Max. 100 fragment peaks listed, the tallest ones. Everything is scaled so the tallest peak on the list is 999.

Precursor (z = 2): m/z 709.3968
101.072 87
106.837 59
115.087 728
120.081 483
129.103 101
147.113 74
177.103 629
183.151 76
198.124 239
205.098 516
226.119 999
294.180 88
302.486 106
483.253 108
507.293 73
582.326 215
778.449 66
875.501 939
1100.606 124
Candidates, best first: {"GFLPQPGTINVFK": "almost certain, 99%"}
Modifications: none
Elemental formula: C68H104N16O17
Mass error: +1.8 ppm
Bond coverage: 7 of 12
Measured neutral mass: 1416.779 Da
Residues whose order the peaks leave open: G1-F2, P4-Q5, G7-I9, N10-V11
Peak identities: int PQ = 226.12; y8 = 875.50; a2 = 177.10; b2 = 205.10; imm(F) = 120.08; int PQ-CO = 198.12; int PGTINV = 582.33; y10 = 1100.61; int PGTIN = 483.25; y1-H2O = 129.10; y2 = 294.18; imm(Q) = 101.07; y1 = 147.11; y4 = 507.29; y7 = 778.45

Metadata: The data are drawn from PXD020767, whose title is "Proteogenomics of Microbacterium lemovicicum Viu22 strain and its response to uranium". Source organism: Microbacterium sp. LEw-1055. Recorded for this sample: strain: Viu22. Protease for the digest: trypsin. Which instrument? Q Exactive HF.